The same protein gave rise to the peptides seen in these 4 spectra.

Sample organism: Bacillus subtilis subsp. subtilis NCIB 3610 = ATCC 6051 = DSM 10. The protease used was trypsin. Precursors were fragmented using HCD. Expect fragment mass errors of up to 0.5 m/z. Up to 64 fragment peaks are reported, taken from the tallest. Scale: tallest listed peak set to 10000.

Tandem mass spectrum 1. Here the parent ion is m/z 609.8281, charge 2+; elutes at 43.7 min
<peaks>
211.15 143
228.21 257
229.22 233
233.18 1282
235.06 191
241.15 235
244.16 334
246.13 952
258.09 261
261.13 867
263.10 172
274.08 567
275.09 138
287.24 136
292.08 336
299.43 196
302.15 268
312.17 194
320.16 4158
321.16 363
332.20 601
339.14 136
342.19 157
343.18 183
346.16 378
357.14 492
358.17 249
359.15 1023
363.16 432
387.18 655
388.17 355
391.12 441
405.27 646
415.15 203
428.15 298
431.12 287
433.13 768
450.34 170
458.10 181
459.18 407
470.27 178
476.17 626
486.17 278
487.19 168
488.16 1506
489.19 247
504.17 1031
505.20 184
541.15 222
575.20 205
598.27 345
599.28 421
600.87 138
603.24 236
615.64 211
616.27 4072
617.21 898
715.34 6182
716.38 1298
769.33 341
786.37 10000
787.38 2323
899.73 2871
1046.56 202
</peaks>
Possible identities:
1. GDFLAVQEIAR - firm, 99%
Fragment assignments:
- y2, 246.13
- a3, 292.08
- b3-H2O, 302.15
- b3, 320.16
- y3, 359.15
- a4, 405.27
- b4-H2O, 415.15
- b4, 433.13
- a5, 476.17
- b5-H2O, 486.17
- y4, 488.16
- y4 isotope, 489.19
- b5, 504.17
- b5 isotope, 505.20
- y5-H2O, 598.27
- y5-NH3, 599.28
- b6, 603.24
- y5, 616.27
- y5 isotope, 617.21
- y6, 715.34
- y6 isotope, 716.38
- y7-NH3, 769.33
- y7, 786.37
- y7 isotope, 787.38
- y9, 1046.56

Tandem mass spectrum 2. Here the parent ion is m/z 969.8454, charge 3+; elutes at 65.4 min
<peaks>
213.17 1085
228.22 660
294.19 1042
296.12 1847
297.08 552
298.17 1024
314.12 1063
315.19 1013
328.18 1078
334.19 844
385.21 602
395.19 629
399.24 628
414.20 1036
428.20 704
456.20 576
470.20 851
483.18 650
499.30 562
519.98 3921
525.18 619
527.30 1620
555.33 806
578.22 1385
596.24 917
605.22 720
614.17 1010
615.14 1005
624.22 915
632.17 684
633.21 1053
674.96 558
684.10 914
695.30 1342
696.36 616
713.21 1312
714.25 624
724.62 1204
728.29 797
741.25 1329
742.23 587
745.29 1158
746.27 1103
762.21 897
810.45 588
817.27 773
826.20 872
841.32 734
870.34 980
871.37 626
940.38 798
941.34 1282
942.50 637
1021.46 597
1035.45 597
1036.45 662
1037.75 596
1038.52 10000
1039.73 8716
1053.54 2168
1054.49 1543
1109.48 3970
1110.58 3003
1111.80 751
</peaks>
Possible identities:
1. VIDAGASVINLPDTVGYLAPAEYGNIFK - firm, 99%
Fragment assignments:
- b2, 213.17
- y2, 294.19
- b3, 328.18
- b4, 399.24
- a5, 428.20
- b5, 456.20
- y9++, 519.98
- b6, 527.30
- y10++, 555.33
- y5, 578.22
- b7-H2O, 596.24
- b7, 614.17
- b14-H2O++, 674.96
- b14++, 684.10
- b8-H2O, 695.30
- b8-H2O isotope, 696.36
- b8, 713.21
- b8 isotope, 714.25
- b15-H2O++, 724.62
- y6, 741.25
- y6 isotope, 742.23
- y7, 870.34
- y7 isotope, 871.37
- b10, 940.38
- y8, 941.34
- y8 isotope, 942.50
- y9-NH3, 1021.46
- b11-H2O, 1035.45
- b11-NH3, 1036.45
- y9, 1038.52
- b11, 1053.54
- b11 isotope, 1054.49
- y10, 1109.48
- y10 isotope, 1110.58

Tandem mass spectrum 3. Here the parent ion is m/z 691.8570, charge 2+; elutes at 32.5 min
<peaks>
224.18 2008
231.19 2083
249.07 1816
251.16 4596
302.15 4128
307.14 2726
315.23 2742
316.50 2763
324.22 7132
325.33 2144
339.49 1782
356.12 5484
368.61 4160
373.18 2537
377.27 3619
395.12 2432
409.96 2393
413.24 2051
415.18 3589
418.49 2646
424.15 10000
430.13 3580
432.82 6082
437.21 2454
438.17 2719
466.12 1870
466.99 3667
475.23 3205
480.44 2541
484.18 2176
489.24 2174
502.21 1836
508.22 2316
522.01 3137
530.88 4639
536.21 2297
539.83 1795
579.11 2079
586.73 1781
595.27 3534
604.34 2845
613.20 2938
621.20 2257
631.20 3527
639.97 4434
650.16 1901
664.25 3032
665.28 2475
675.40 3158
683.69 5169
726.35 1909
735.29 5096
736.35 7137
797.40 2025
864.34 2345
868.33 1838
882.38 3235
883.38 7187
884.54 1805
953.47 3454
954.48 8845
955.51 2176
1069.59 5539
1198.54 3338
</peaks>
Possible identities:
1. KGEDAFAQVYVR - firm, 99%
Fragment assignments:
- b3, 315.23
- b4-NH3, 413.24
- b8++, 424.15
- b4, 430.13
- y3, 437.21
- b5-NH3, 484.18
- y4, 536.21
- y5, 664.25
- y6, 735.29
- y7, 882.38
- y8, 953.47

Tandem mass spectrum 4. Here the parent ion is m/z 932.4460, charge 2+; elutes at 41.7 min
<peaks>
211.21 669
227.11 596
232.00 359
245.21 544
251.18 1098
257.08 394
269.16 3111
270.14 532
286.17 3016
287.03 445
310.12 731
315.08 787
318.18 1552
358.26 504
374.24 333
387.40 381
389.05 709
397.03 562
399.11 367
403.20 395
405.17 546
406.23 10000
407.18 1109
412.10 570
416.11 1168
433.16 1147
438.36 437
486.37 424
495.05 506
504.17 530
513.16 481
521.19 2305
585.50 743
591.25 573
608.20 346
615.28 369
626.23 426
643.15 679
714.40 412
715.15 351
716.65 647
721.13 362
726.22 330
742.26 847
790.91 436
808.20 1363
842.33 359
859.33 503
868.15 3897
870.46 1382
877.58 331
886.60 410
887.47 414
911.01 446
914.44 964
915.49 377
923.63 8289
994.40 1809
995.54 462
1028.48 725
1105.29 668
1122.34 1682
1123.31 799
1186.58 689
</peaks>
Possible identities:
1. ERFPIVQWSAEDAC(+57.02)R - firm, 99%
Fragment assignments:
- b2-NH3, 269.16
- b2, 286.17
- y2-NH3, 318.18
- y3-NH3, 389.05
- a3, 405.17
- y3, 406.23
- y3 isotope, 407.18
- b3-NH3, 416.11
- b3, 433.16
- y4-NH3, 504.17
- b4-NH3, 513.16
- y4, 521.19
- a5, 615.28
- b5-NH3, 626.23
- a6, 714.40
- y6, 721.13
- b6, 742.26
- y7, 808.20
- y14++, 868.15
- b7, 870.46
- precursor-H2O++, 923.63
- y8, 994.40
- y8 isotope, 995.54
- a8, 1028.48
- y9, 1122.34
- y9 isotope, 1123.31
- a10, 1186.58

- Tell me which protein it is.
  2-isopropylmalate synthase (leuA, P94565).

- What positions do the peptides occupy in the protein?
  GDFLAVQEIAR (52-62), ERFPIVQWSAEDACR (130-144), VIDAGASVINLPDTVGYLAPAEYGNIFK (157-184), KGEDAFAQVYVR (457-468).

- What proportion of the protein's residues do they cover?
  The peptides cover 66 of the 518 residues, i.e. 13%.